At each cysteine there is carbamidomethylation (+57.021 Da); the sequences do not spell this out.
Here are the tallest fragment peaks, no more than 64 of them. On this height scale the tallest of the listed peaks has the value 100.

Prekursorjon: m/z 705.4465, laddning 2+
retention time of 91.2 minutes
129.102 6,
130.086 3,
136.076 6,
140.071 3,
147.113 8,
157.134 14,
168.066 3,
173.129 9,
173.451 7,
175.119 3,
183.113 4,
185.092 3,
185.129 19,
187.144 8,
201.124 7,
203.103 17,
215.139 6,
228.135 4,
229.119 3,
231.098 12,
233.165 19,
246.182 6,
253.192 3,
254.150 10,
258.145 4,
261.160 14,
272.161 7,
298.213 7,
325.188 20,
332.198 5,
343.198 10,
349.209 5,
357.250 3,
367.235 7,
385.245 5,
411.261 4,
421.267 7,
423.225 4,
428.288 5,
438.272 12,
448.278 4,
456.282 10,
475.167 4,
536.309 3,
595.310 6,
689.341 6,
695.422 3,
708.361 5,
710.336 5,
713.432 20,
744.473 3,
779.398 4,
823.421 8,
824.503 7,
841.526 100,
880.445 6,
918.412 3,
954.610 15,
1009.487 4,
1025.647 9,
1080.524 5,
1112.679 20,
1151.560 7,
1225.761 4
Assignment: ALLSAIPTINIRK
Chance of being right: 99%
Alternative assignments: none
Calculated mass: 1408.8766 Da; Error: +1.3 ppm; Intensity explained: 57%; Bonds covered: 7 of 12; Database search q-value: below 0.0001; Source protein: ABC transporter, ATP-binding protein (oppF4, D5RBU9); Taxon: Fusobacterium nucleatum; Observed mass: 1408.878 Da; Order taken from the database: A1-L2, T8-R12
Fragment annotation:
- y1 +K, 147.113
- y6, 744.473
- y7 +P, 841.526
- y7++, 421.267
- y8 +I, 954.610
- y9 +A, 1025.647
- y10 +S, 1112.679
- y11 +L, 1225.761
- b2 +AL, 185.129
- b3 +L, 298.213
- b4 +S, 385.245
- b5 +A, 456.282
- y1-H2O, 129.102
- y1-NH3, 130.086
- y7-NH3, 824.503
- b4-H2O, 367.235
- b5-H2O, 438.272
- a2, 157.134
- a4, 357.250
- a5, 428.288
- internal LS-CO, 173.129
- internal LS-H2O, 183.113
- internal TI-CO, 187.144
- internal LS, 201.124
- internal TI, 215.139
- internal IN, 228.135
- internal LSA-H2O, 254.150
- internal LSA, 272.161
- internal PTINIR, 695.422

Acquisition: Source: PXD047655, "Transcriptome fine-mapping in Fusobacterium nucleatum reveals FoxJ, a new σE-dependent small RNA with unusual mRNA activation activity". The sample material stems from Fusobacterium nucleatum subsp. nucleatum ATCC 23726. Recorded for this sample: strain: ATCC 23726; material: cells; genome: NZ_CP028109.1. Proteolysis was carried out with trypsin. These are HCD spectra acquired on Orbitrap Fusion.